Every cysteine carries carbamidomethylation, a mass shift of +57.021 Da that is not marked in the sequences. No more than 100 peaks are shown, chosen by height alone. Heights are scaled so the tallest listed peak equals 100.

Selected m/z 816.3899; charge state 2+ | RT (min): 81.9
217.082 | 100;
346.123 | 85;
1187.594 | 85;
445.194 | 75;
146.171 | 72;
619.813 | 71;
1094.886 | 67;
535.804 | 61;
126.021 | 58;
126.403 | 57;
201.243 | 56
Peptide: SEEVMYQGVLSYAR [60%]; or anything else [40%]
Explained peaks: 217.082: b2+, 346.123: b3+, 445.194: b4+, 1187.594: y10+

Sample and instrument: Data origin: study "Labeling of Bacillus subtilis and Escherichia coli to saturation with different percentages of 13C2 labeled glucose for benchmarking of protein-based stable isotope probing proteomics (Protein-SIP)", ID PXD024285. The study's record names Escherichia coli and Bacillus subtilis subsp. subtilis 6051-HGW. Sample conditions: strain: ATCC 6051; material: cells; medium: Bacillus minimal medium with glucose; treatment: glucose-2-13C labeling; dose: 0% 13C2 glucose (natural abundance). The digest was prepared with trypsin. Instrument: Q Exactive Plus (fragmentation by HCD).